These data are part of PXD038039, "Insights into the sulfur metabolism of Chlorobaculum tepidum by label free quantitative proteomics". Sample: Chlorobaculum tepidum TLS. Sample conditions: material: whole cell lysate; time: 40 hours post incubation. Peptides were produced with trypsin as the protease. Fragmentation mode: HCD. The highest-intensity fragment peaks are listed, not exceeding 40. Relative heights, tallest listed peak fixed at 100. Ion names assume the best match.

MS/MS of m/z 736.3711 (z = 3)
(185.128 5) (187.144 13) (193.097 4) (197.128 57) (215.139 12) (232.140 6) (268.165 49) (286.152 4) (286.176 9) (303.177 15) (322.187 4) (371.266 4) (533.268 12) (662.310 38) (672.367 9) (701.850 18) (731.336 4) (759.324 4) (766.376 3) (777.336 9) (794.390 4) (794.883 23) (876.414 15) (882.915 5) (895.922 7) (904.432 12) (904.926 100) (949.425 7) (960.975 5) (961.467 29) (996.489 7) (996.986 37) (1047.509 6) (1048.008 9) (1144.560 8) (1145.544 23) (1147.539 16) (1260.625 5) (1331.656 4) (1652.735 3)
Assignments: int. AI (185.128) | a2 (187.144) | b2-H2O (197.128) | b2 (215.139) | y2 (232.140) | b3-H2O (268.165) | y3-NH3 (286.152) | b3 (286.176) | y3 (303.177) | y5 (533.268) | y6 (662.310) | y13++ (701.850) | y7-H2O (759.324) | y14++ (766.376) | y7 (777.336) | y15++ (794.883) | y16++ (876.414) | y17-H2O++ (895.922) | y17++ (904.926) | y9 (949.425) | y18++ (961.467) | y19++ (996.986) | y20++ (1047.509) | y20++ isotope (1048.008) | y11 (1145.544)
Best match: LTAIGYGETRPVATN(deam)ETEAGR
ID confidence: 99%
Formula: C93H151N27O35
Precursor mass error: +2.2 ppm
From protein: OmpA family protein (CT1353, Q8KCR0)